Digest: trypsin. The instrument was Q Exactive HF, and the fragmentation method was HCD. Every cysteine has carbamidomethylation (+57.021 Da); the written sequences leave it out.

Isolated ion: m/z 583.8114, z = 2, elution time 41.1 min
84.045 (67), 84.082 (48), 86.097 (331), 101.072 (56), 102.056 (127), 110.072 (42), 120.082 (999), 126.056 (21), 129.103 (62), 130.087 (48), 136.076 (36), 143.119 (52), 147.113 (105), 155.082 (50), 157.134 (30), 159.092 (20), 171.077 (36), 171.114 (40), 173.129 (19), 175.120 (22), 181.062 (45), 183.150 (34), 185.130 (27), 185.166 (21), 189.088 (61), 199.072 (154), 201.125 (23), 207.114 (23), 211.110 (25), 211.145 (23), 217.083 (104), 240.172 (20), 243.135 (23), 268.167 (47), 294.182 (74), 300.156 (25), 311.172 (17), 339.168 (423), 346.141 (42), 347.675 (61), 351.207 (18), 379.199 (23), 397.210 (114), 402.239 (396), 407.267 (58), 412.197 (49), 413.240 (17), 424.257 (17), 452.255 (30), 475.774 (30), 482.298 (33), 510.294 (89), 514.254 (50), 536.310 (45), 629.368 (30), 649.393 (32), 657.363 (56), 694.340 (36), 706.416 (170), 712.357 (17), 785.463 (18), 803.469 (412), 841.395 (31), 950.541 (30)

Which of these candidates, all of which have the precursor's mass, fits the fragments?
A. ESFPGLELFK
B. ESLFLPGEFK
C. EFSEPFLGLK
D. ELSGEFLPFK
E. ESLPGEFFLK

A, ESFPGLELFK. The matched b and y ions number 11 for A, 5 for B, 3 for C, 3 for D and 5 for E.

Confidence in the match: 99%
Marked peaks:
Imm-E-H2O: 84.045
Imm-K-NH3: 84.082
Imm-L/I: 86.097
a1: 102.056
Imm-F: 120.082
y1-H2O: 129.103
y1-NH3: 130.087
int(GL-CO): 143.119
y1: 147.113
int(PG): 155.082
int(GL): 171.114
a2: 189.088
b2-H2O: 199.072
b2: 217.083
int(LE): 243.135
int(PGL): 268.167
y2: 294.182
int(GLE): 300.156
b3-H2O: 346.141
int(PGLE): 397.210
y7^2: 402.239
y3: 407.267
int(GLEL): 413.240
y8^2: 475.774
int(PGLEL): 510.294
y4: 536.310
y5: 649.393
int(PGLELF): 657.363
y6: 706.416
y7-H2O: 785.463
y7: 803.469
y8: 950.541